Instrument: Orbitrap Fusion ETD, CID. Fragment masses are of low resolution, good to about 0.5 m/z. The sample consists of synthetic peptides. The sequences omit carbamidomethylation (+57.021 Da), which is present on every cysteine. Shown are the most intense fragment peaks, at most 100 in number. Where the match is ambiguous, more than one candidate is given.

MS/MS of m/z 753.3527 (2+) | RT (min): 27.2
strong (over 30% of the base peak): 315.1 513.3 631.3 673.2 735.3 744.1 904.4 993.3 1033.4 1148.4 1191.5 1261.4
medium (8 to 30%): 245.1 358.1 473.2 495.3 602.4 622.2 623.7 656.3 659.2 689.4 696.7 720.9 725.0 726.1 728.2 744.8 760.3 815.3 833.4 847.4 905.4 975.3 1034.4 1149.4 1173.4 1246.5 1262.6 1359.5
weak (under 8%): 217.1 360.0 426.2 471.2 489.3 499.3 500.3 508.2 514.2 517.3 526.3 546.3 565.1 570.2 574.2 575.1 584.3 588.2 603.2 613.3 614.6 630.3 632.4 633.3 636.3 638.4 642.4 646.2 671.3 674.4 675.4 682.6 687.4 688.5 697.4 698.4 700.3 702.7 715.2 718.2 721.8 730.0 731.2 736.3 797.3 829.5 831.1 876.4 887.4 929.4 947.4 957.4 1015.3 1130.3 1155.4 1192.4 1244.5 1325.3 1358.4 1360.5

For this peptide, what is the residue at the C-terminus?
Lysine [K].

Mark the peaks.
m/z 217.1: a2
m/z 245.1: b2
m/z 315.1: y3
m/z 358.1: b3
m/z 473.2: b4
m/z 495.3: y5-H2O
m/z 513.3: y5
m/z 514.2: y5 iso1
m/z 574.2: a5
m/z 584.3: b5-H2O
m/z 602.4: b5
m/z 603.2: b5 iso1
m/z 622.2: y12-H2O²⁺
m/z 631.3: y12²⁺
m/z 656.3: y6-NH3
m/z 659.2: b6
m/z 673.2: y6
m/z 674.4: y6 iso1
m/z 696.7: y13²⁺
m/z 728.2: b7-H2O
m/z 744.1: p-H2O²⁺
m/z 760.3: y7
m/z 815.3: b8-H2O
m/z 833.4: b8
m/z 847.4: y8
m/z 887.4: y9-NH3
m/z 904.4: y9
m/z 905.4: y9 iso1
m/z 975.3: b9-H2O
m/z 993.3: b9
m/z 1015.3: y10-H2O
m/z 1033.4: y10
m/z 1034.4: y10 iso1
m/z 1148.4: y11
m/z 1149.4: y11 iso1
m/z 1173.4: b11-H2O
m/z 1191.5: b11
m/z 1192.4: b11 iso1
m/z 1244.5: y12-NH3
m/z 1261.4: y12
m/z 1262.6: y12 iso1
m/z 1359.5: b13
m/z 1360.5: b13 iso1

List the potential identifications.
LMLDEGSSCPTPAK
Assignment confidence: 0.99
Other possibilities: nothing close

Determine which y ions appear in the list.
y3, y5, y6, y7, y8, y9, y10, y11, y12 and y13.

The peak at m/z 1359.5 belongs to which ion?
m/z 1359.5, ion b13, the first 13 residues (LMLDEGSSCPTPA), charge 1+.

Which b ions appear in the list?
b2, b3, b4, b5, b6, b8, b9, b11 and b13.